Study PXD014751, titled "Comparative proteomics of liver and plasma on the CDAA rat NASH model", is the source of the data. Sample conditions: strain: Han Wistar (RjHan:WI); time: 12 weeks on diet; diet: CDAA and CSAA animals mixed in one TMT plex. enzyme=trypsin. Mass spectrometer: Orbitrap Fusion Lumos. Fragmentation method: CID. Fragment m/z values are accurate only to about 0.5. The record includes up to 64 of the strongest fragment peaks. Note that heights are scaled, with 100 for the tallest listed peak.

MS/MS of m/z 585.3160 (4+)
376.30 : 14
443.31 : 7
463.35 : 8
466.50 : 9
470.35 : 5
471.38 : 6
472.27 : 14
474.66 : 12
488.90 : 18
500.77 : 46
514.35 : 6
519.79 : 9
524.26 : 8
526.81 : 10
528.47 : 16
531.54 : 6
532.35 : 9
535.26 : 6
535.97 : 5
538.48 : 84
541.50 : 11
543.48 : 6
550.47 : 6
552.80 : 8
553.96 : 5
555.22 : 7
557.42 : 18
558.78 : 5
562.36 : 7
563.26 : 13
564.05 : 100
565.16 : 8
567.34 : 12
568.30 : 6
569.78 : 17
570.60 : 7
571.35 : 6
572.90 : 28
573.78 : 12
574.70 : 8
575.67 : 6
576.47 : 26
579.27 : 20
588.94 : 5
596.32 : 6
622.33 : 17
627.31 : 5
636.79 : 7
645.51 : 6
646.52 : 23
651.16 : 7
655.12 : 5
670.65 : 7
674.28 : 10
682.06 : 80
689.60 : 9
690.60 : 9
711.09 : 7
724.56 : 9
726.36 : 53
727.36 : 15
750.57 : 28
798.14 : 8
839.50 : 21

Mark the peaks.
  538.48 y15^3
  682.06 y13^2
  726.36 b6
  500.77 y14^3
  750.57 y14^2
  646.52 y12^2
  839.50 b7
  488.90 b8^2
  622.33 y6
  727.36 b6 iso1
  532.35 y10^2
  443.31 b3
  535.26 y5
  588.94 y11^2

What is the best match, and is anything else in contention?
{"[TMT6plex]-VGGPADLHADLLRGDSFVGGR": "secure"}

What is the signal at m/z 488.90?
Identity of m/z 488.90: b8^2 - the first 8 residues (VGGPADLH), charge 2+.

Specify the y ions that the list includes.
y5, y6, y10, y11, y12, y13, y14 and y15.